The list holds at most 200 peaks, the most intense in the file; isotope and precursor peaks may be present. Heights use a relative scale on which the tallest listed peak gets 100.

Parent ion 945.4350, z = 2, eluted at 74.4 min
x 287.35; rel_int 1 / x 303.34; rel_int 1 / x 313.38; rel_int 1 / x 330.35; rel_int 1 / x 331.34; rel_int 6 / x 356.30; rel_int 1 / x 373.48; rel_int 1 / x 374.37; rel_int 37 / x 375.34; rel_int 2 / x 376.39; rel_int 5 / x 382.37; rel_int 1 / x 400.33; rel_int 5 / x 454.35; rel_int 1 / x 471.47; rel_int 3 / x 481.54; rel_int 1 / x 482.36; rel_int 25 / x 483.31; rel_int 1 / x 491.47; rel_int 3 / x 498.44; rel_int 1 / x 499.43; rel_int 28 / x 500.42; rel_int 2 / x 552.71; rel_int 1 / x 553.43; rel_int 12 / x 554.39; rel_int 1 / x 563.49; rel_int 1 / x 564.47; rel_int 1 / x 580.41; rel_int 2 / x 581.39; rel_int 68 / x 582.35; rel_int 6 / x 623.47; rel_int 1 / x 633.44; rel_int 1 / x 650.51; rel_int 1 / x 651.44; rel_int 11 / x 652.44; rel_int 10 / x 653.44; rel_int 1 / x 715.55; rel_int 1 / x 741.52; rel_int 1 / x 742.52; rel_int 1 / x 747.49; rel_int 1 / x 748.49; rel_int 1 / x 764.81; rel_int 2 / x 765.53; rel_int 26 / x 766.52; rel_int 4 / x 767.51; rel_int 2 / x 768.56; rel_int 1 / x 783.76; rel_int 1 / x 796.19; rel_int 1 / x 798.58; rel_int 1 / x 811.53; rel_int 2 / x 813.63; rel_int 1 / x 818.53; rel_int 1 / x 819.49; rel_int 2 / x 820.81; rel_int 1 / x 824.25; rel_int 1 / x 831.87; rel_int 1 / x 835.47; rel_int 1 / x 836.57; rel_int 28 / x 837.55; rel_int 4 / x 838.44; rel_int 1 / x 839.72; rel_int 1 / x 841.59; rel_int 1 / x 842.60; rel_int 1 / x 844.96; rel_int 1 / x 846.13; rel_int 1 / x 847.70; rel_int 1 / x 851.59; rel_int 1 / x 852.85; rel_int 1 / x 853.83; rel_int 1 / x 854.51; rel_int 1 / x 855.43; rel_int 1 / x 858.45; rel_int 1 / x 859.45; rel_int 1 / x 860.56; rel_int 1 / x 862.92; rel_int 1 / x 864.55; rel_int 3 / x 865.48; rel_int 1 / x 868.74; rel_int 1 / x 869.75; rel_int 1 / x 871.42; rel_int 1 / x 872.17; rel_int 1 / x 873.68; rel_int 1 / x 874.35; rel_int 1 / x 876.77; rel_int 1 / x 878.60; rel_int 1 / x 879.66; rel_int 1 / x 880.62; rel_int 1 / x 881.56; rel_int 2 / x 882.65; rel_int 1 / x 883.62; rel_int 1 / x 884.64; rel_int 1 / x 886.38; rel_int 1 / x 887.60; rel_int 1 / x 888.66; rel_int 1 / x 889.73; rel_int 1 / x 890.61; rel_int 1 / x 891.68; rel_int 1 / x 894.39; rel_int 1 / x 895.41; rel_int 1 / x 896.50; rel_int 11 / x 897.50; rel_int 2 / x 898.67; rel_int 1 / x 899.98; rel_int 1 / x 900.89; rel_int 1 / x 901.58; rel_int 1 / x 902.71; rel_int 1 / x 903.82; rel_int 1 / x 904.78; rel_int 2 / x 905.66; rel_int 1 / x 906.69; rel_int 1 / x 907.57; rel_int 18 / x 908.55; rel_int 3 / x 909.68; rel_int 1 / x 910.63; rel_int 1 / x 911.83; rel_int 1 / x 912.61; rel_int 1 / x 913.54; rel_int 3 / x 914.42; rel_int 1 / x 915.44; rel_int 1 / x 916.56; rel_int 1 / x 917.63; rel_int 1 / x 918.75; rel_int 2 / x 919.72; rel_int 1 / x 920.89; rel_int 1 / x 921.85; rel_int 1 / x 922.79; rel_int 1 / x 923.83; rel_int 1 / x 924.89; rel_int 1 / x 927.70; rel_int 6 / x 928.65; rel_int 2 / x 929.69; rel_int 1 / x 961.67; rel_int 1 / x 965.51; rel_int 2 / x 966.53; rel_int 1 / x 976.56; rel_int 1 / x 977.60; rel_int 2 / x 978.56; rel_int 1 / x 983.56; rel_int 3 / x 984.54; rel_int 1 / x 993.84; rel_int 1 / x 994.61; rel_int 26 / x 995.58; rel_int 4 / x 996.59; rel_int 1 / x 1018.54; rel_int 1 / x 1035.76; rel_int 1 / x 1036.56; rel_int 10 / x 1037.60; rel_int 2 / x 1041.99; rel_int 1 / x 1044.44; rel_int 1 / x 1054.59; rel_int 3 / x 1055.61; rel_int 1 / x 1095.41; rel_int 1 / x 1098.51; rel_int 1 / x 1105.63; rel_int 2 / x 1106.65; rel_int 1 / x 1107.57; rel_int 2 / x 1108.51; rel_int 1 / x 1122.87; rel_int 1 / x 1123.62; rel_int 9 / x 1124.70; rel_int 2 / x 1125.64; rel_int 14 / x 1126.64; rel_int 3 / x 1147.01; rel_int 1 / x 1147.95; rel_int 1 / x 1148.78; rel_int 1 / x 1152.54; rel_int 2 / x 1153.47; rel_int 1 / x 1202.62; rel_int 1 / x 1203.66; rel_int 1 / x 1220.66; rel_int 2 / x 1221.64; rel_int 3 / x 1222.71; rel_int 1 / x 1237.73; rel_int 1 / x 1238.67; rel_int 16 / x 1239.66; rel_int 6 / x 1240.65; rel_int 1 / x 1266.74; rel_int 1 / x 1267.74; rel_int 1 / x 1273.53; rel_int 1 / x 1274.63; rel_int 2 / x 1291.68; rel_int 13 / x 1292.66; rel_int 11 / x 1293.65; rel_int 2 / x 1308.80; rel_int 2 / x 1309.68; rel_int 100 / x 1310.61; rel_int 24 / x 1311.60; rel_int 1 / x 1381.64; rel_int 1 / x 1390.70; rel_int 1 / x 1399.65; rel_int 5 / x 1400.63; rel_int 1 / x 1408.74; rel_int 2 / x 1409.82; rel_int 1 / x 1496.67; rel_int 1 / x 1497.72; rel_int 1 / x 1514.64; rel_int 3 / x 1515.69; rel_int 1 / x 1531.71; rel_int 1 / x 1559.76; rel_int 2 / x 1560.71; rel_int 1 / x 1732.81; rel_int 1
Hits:
#1 (tmt)-TC(triox)VADESAANC(cam)DK(tmt) [0.90]
Modifications: a TMT 6/10/11-plex tag on the N-terminus, trioxidation on C2, carbamidomethylation on C11 and a TMT 6/10/11-plex tag on K13
Calculated mass: 1888.8548 Da
Bonds covered: 12 of 12
Protein: Albumin (Alb, P07724)
Taxon: Mus musculus
Residues the ladder does not order: none
Ion assignments:
m/z 1309.68: y10
m/z 581.39: b3
m/z 836.57: y5
m/z 765.53: y4
m/z 994.61: y7
m/z 482.36: b2
m/z 1310.61: y10 M+1
m/z 907.57: y6
m/z 1238.67: y9
m/z 1125.64: b9
m/z 1291.68: y10-H2O
m/z 553.43: a3
m/z 651.44: y3
m/z 896.50: b6
m/z 1036.56: b8-H2O
m/z 652.44: b4
m/z 1123.62: y8
m/z 331.34: b1
m/z 1239.66: b10
m/z 582.35: b3 M+1
m/z 376.39: y1
m/z 1399.65: b11
m/z 995.58: y7 M+1
m/z 837.55: y5 M+1
m/z 766.52: y4 M+1
m/z 908.55: y6 M+1
m/z 491.47: y2
m/z 983.56: b7
m/z 1126.64: b9 M+1
m/z 1514.64: b12
m/z 1054.59: b8
m/z 1220.66: y9-H2O
m/z 1124.70: y8 M+1
m/z 767.51: b5
m/z 965.51: b7-H2O
m/z 897.50: b6 M+1
m/z 1408.74: y11
m/z 1037.60: b8-H2O M+1
m/z 483.31: b2 M+1
m/z 1400.63: b11 M+1
m/z 1515.69: b12 M+1
m/z 653.44: b4 M+1
m/z 984.54: b7 M+1
m/z 1240.65: b10 M+1
m/z 966.53: b7-H2O M+1
m/z 1055.61: b8 M+1
m/z 1409.82: y11 M+1
m/z 768.56: b5 M+1

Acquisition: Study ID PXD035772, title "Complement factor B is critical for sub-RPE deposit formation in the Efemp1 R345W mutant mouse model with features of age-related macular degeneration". Material from Mus musculus was analysed. Whole eyes minus lens; reduction, alkylation, ethanol-chloroform precipitation, trypsin digestion, TMT11 labelling, pooled, high-pH reversed-phase fractionation into 12 fractions, SPS-MS3 on Orbitrap Fusion Lumos. The digest was prepared with trypsin. Peptides were fragmented with CID and the spectra were recorded on Orbitrap Fusion Lumos. Fragment m/z values are accurate only to about 0.5.